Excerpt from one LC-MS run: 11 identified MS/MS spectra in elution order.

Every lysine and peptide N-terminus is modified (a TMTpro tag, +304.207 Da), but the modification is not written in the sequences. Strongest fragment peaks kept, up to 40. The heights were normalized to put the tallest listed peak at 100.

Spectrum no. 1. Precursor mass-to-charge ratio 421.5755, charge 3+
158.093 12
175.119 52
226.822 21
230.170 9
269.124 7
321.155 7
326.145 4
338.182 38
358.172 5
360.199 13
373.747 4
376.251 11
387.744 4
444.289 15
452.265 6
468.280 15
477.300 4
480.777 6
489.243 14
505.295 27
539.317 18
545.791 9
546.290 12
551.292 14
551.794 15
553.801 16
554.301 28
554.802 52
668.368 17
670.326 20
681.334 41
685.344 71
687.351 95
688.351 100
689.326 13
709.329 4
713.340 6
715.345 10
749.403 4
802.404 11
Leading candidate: RIAEEGQR (high, 99%)
Mods: only the fixed ones
Theoretical neutral mass: 1261.7063 Da
Explained intensity: 16%
Cleavages seen: 6 of 7
Measured neutral mass: 1261.705 Da
Residues the ladder does not order: A3-E4
Ions assigned:
175.119 y1
360.199 y3
489.243 y4
689.326 y6
802.404 y7
387.744 b4++
452.265 b5++
480.777 b6++
158.093 y1-NH3

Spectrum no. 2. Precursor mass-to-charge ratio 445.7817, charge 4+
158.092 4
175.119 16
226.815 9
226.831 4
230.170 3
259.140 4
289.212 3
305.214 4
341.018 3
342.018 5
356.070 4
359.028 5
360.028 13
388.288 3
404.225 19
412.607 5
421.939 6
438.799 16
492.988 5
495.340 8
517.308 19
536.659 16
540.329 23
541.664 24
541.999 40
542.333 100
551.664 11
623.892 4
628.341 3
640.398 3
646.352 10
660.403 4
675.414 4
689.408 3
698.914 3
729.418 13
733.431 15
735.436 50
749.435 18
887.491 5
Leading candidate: RKLQELGATR (high, 99%)
Mods: only the fixed ones
Theoretical neutral mass: 1779.0976 Da
Explained intensity: 24%
Cleavages seen: 6 of 9
Measured neutral mass: 1779.098 Da
Residues the ladder does not order: L3-Q4, G7-T9
Ions assigned:
175.119 y1
404.225 y4
517.308 y5
646.352 y6
887.491 y8
660.403 y9++
421.939 b5+++
158.092 y1-NH3
259.140 y2-NH3
628.341 y6-H2O
438.799 b2-NH3++
495.340 b3-NH3++
623.892 b5-NH3++
305.214 cleaved tag

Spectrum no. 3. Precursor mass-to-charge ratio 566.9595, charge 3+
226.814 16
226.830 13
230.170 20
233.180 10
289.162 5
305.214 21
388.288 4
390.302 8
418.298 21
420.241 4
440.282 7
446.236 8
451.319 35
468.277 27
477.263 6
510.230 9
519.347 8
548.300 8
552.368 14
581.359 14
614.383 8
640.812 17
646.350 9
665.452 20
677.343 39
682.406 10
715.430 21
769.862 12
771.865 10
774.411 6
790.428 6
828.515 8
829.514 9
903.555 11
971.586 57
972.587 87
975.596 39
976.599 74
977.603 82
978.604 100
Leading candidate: GDAELAQSISM(ox)TR (fairly high, 90%)
Mods: oxidation on M11
Theoretical neutral mass: 1697.8579 Da
Explained intensity: 13%
Cleavages seen: 5 of 12
Measured neutral mass: 1697.857 Da
Residues the ladder does not order: G1-D2, A6-I9, S10-R13
Ions assigned:
510.230 y4
477.263 b2
548.300 b3
677.343 b4
790.428 b5
446.236 y4-CH4SO
646.350 y6-CH4SO
774.411 y7-CH4SO
305.214 cleaved tag

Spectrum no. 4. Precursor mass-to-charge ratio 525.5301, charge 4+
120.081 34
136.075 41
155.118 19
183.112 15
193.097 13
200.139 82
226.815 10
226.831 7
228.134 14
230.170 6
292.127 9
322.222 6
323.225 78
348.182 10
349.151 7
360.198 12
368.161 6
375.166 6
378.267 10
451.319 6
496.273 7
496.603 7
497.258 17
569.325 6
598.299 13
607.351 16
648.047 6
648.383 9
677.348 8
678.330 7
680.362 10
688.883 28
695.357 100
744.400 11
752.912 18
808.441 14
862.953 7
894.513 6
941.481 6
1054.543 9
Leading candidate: NIFGYQYTIPTHQGR (fairly high, 90%)
Mods: only the fixed ones
Theoretical neutral mass: 2098.0921 Da
Explained intensity: 40%
Cleavages seen: 5 of 14
Measured neutral mass: 2098.091 Da
Residues the ladder does not order: N1-T8, Q13-R15
Ions assigned:
360.198 y3
497.258 y4
598.299 y5
695.357 y6
348.182 y6++
808.441 y7
677.348 y6-H2O
678.330 y6-NH3
1054.543 y9-H2O
349.151 internal-GYQ
368.161 internal-FGY
120.081 F immonium
136.075 Y immonium

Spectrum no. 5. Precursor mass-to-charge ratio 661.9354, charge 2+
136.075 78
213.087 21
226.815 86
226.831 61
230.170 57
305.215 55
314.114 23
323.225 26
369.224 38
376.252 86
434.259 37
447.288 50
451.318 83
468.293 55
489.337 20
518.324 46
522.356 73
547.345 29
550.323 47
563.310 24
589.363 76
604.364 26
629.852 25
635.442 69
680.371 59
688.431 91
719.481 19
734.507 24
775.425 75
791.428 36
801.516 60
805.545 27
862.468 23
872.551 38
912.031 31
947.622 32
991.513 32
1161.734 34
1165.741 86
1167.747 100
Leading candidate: AAAAVLAK (high, 99%)
Mods: only the fixed ones
Theoretical neutral mass: 1321.8579 Da
Explained intensity: 41%
Cleavages seen: 7 of 7
Measured neutral mass: 1321.856 Da
Residues the ladder does not order: none
Ions assigned:
451.318 y1
522.356 y2
635.442 y3
734.507 y4
805.545 y5
947.622 y7
376.252 b1
447.288 b2
518.324 b3
589.363 b4
688.431 b5
801.516 b6
872.551 b7
305.215 cleaved tag

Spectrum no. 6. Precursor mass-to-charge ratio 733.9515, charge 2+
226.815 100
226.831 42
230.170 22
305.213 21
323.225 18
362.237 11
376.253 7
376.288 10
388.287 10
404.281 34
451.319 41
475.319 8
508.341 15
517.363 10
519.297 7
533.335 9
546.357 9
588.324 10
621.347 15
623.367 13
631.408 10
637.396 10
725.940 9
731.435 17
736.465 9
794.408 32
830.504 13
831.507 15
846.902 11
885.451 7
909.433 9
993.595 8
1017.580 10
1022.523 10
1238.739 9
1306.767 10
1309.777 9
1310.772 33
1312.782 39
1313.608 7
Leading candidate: GLAGQVWK (high, 99%)
Mods: only the fixed ones
Theoretical neutral mass: 1465.8902 Da
Explained intensity: 20%
Cleavages seen: 6 of 7
Measured neutral mass: 1465.888 Da
Residues the ladder does not order: G4-Q5
Ions assigned:
451.319 y1
637.396 y2
736.465 y3
362.237 b1
475.319 b2
546.357 b3
731.435 b5
830.504 b6
305.213 cleaved tag

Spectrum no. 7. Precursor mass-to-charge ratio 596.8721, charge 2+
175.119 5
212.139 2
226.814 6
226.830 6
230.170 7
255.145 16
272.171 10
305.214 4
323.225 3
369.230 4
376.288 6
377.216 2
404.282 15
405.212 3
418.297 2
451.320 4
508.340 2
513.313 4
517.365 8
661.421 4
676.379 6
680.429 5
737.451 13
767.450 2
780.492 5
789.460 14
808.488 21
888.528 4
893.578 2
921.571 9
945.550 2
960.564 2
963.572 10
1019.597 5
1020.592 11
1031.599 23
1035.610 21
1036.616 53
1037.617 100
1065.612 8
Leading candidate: VLYGALPR (high, 99%)
Mods: only the fixed ones
Theoretical neutral mass: 1191.7300 Da
Explained intensity: 34%
Cleavages seen: 7 of 7
Measured neutral mass: 1191.730 Da
Residues the ladder does not order: none
Ions assigned:
175.119 y1
272.171 y2
513.313 y5
676.379 y6
789.460 y7
404.282 b1
517.365 b2
680.429 b3
737.451 b4
808.488 b5
921.571 b6
255.145 y2-NH3
376.288 a1
780.492 a5
893.578 a6
405.212 internal-LYGA
305.214 cleaved tag

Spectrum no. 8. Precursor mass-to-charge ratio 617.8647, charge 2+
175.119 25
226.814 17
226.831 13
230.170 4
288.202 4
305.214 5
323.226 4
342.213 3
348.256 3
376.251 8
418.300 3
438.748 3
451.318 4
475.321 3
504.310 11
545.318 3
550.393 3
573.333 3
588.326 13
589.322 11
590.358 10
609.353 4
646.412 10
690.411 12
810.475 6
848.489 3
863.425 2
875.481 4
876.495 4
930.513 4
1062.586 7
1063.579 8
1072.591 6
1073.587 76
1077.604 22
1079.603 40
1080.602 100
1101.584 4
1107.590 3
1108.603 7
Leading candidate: GLNTWLAR (fairly high, 90%)
Mods: only the fixed ones
Theoretical neutral mass: 1233.7154 Da
Explained intensity: 13%
Cleavages seen: 4 of 7
Measured neutral mass: 1233.715 Da
Residues the ladder does not order: G1-L2, N3-T4, L6-A7
Ions assigned:
175.119 y1
545.318 y4
475.321 b2
690.411 b4
876.495 b5
342.213 y3-NH3
848.489 a5
609.353 precursor-NH3++
305.214 cleaved tag

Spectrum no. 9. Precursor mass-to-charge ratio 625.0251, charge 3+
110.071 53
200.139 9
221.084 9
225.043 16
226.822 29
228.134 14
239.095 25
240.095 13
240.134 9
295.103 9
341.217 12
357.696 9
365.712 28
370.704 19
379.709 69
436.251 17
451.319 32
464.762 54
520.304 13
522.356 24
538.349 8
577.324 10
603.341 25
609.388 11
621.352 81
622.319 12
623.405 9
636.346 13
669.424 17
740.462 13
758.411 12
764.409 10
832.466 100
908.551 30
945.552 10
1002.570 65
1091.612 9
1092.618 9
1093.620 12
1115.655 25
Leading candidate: GGTTHLGLPVFNTVR (high, 99%)
Mods: only the fixed ones
Theoretical neutral mass: 1872.0542 Da
Explained intensity: 59%
Cleavages seen: 7 of 14
Measured neutral mass: 1872.053 Da
Residues the ladder does not order: G1-T3, P9-V10, F11-R15
Ions assigned:
636.346 y5
832.466 y7
945.552 y8
1002.570 y9
1115.655 y10
520.304 b3
621.352 b4
758.411 b5
379.709 b5++
436.251 b6++
464.762 b7++
603.341 b4-H2O
370.704 b5-H2O++
110.071 H immonium

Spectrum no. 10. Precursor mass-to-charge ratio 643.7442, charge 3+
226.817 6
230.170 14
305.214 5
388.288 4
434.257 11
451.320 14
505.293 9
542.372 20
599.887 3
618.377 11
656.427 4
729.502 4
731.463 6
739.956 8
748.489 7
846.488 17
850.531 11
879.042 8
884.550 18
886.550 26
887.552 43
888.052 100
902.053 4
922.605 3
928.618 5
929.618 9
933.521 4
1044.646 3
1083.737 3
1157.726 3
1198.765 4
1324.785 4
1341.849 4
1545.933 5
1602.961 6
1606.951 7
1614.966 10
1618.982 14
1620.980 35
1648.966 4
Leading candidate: EALLDSLKK (high, 99%)
Mods: only the fixed ones
Theoretical neutral mass: 1928.2128 Da
Explained intensity: 26%
Cleavages seen: 7 of 8
Measured neutral mass: 1928.211 Da
Residues the ladder does not order: L7-K8
Ions assigned:
451.320 y1
1083.737 y4
542.372 y4++
1198.765 y5
599.887 y5++
656.427 y6++
748.489 y8++
434.257 b1
505.293 b2
618.377 b3
731.463 b4
846.488 b5
933.521 b6
739.956 b8++
305.214 cleaved tag

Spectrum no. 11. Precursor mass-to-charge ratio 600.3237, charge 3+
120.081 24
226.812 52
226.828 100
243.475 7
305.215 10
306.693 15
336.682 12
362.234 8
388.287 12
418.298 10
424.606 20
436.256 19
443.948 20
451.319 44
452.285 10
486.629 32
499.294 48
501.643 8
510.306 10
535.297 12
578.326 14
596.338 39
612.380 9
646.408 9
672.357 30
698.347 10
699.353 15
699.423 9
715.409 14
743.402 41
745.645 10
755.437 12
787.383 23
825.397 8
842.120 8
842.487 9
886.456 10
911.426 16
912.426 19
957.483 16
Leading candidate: FGSFVAVDHVNFR (high, 99%)
Mods: only the fixed ones
Theoretical neutral mass: 1797.9487 Da
Explained intensity: 33%
Cleavages seen: 8 of 12
Measured neutral mass: 1797.949 Da
Residues the ladder does not order: G2-S3, V10-R13
Ions assigned:
535.297 y4
672.357 y5
336.682 y5++
787.383 y6
886.456 y7
957.483 y8
452.285 b1
596.338 b3
743.402 b4
842.487 b5
578.326 b3-H2O
715.409 a4
120.081 F immonium
305.215 cleaved tag

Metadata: Digestion: trypsin. These spectra were measured on Orbitrap Fusion Lumos.